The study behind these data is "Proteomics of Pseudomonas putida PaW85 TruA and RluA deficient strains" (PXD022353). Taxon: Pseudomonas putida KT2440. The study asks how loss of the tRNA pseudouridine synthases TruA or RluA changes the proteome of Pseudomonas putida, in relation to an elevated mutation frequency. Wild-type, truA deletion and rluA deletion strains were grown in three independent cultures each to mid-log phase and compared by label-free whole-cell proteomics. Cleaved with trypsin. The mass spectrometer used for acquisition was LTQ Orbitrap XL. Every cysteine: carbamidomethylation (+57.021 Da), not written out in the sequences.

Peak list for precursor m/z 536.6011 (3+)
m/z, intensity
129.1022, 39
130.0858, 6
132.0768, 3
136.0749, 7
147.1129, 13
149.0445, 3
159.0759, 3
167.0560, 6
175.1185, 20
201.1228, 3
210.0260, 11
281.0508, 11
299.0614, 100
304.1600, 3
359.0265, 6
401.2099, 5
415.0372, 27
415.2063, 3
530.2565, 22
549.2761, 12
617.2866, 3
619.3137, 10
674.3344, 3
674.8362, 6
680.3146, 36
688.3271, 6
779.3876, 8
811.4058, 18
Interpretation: NQQHLAHVMSTWR
Match probability: 90%
Monoisotopic mass: 1606.7787 Da; Precursor error: +1.7 ppm; Intensity explained: 30%; Bond coverage: 5 of 12; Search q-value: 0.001; Protein match: Polysaccharide biosynthesis protein (wbpM, Q88LX2); Organism: Pseudomonas putida; Precursor neutral mass: 1606.781 Da
Explained peaks: 175.1185 (y1+) | 415.2063 (b7++) | 530.2565 (b9++) | 549.2761 (y4+) | 619.3137 (y10++) | 674.3344 (b6-H2O+) | 674.8362 (y11-NH3++) | 680.3146 (y5+) | 779.3876 (y6+)